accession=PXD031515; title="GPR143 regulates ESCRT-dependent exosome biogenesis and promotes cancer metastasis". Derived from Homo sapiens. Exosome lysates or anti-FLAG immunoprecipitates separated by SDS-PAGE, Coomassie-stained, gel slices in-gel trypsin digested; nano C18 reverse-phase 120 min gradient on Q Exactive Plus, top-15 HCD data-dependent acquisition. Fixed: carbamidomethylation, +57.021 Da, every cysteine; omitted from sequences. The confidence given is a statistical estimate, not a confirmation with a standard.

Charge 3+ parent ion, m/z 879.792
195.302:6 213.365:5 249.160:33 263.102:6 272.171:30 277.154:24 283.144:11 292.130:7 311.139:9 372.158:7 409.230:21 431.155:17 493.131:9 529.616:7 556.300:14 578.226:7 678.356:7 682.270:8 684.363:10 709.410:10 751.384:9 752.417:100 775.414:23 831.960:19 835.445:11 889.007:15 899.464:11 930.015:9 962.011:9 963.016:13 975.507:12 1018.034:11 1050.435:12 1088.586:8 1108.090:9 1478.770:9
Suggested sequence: no reliable match